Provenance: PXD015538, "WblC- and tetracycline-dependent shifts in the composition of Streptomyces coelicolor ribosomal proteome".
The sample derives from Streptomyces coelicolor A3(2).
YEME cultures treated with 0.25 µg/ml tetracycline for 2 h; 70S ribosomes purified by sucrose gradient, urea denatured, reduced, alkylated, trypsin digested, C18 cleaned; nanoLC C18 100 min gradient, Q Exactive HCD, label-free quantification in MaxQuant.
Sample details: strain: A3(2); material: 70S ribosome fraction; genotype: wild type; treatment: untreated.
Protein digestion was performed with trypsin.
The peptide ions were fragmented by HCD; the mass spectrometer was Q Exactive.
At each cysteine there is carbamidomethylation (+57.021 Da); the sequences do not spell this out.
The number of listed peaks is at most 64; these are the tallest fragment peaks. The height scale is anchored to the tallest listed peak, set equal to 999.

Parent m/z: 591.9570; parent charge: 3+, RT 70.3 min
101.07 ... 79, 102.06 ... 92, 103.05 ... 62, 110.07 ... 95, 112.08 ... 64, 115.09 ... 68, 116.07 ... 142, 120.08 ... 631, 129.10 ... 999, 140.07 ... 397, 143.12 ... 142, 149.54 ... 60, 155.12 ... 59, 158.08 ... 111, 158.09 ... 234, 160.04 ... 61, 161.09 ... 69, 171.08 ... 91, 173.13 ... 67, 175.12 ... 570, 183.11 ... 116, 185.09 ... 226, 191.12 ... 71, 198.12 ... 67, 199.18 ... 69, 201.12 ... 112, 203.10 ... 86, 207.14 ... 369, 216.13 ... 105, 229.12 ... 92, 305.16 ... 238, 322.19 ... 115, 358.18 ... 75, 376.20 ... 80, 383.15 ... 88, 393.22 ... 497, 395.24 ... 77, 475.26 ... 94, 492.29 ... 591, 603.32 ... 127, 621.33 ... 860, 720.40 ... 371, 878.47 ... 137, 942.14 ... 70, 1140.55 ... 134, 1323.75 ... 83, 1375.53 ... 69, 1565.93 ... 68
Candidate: ETSTSKFDGTVEVAFR, probability 0.99
Elemental formula: C77H120N20O28; Monoisotopic mass: 1772.8581 Da; Matched intensity: 59%; Bonds covered: 8 of 15; Protein match: Large ribosomal subunit protein uL1 (rplA, P48950); Residues the ladder does not order: E1-K6, F7-D8, G9-T10
Fragment assignments: 102.06 a1; 120.08 F immonium; 158.09 y1-NH3; 173.13 int TV-CO; 175.12 y1; 183.11 int TV-H2O; 198.12 int SK-H2O; 201.12 int TV; 203.10 a2; 216.13 int SK; 229.12 int VE; 305.16 y2-NH3; 322.19 y2; 376.20 y3-NH3; 393.22 y3; 475.26 y4-NH3; 492.29 y4; 603.32 y5-H2O; 621.33 y5; 720.40 y6; 878.47 y8; 1140.55 y10